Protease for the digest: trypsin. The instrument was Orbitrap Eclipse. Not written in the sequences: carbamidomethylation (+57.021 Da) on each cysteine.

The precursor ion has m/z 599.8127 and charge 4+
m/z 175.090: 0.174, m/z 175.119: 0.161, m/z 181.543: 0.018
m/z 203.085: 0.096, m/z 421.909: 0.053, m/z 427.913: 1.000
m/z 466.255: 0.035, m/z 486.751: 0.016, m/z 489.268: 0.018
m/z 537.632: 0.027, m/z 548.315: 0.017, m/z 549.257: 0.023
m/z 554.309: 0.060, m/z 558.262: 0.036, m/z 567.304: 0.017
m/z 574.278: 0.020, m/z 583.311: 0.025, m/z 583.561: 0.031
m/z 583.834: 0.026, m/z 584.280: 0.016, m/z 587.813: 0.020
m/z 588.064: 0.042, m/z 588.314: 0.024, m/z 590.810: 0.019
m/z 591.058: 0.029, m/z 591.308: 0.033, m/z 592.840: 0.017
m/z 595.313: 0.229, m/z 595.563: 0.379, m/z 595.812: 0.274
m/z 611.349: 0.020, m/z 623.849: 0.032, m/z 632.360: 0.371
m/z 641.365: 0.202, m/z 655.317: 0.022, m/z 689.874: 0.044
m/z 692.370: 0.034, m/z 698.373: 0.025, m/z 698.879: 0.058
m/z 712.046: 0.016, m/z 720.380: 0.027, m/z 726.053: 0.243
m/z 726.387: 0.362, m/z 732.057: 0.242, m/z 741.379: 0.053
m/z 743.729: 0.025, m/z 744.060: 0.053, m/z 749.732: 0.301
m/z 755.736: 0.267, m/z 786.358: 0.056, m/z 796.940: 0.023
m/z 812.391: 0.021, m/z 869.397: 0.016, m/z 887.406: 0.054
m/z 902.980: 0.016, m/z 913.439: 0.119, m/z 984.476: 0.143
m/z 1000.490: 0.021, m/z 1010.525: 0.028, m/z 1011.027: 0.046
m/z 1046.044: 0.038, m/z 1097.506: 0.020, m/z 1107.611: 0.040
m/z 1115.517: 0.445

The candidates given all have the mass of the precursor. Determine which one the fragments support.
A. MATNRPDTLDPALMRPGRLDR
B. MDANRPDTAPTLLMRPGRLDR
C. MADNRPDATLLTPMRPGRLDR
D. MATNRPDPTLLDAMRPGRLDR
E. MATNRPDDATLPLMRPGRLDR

A, sequence MATNRPDTLDPALMRPGRLDR.

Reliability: 0.99
Annotated peaks:
- 175.090: a2
- 175.119: y1
- 203.085: b2
- 427.913: y11³⁺
- 466.255: y12³⁺
- 537.632: y14³⁺
- 548.315: y9-H2O²⁺
- 549.257: b10-H2O²⁺
- 558.262: b10²⁺
- 574.278: b5
- 583.834: y10-H2O²⁺
- 592.840: y10²⁺
- 595.313: precursor-H2O⁴⁺
- 595.563: precursor-NH3⁴⁺
- 595.812: precursor-NH3⁴⁺ iso1
- 632.360: y11-H2O²⁺
- 641.365: y11²⁺
- 689.874: y12-H2O²⁺
- 698.373: y18³⁺
- 698.879: y12²⁺
- 732.057: y19³⁺
- 741.379: b20³⁺
- 755.736: y20³⁺
- 786.358: b7
- 796.940: y14-H2O²⁺
- 869.397: b8-H2O
- 887.406: b8
- 902.980: y16-H2O²⁺
- 1000.490: b9
- 1097.506: b10-H2O
- 1115.517: b10